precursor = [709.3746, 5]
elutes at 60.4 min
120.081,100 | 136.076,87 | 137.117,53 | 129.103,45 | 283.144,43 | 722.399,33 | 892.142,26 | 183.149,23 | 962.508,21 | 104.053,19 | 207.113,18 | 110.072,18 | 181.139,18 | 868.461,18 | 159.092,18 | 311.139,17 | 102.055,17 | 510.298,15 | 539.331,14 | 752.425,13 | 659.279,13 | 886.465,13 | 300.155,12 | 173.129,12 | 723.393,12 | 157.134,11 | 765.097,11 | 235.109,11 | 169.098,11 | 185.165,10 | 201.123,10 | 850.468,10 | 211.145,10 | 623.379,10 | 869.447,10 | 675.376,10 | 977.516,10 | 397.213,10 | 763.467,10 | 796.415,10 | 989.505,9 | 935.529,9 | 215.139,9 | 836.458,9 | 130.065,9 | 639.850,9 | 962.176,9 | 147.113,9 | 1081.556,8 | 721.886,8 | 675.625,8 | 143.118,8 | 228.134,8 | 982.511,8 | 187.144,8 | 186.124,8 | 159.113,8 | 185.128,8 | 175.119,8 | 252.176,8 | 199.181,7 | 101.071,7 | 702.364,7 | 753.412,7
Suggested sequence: FYAYNPLAGGLLTGKYKYEDKDGKQPVGRFF
Estimated confidence: 0.90
Formula: C168H244N40O45
Calculated monoisotopic mass: 3541.8034 Da
Precursor neutral mass: 3541.837 Da
Residues the ladder does not order: F1-Y2, A3-N5, P6-L7, G9-T13, K15-D20, K21-K24, P26-F31
Ions assigned: y_6 = 722.399; y_7 = 850.468; y_11++ = 639.850; y_17+++ = 702.364; y_18++ = 1081.556; y_23+++ = 868.461; y_24+++ = 892.142; y_26+++ = 962.176; b_2 = 311.139; b_5 = 659.279; a_2 = 283.144; internal GGL = 228.134; immonium Q = 101.071; immonium E = 102.055; immonium F = 120.081; immonium Y = 136.076; y_26+++ 13C = 962.508

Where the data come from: Source organism: Homo sapiens. Fragmentation type: HCD.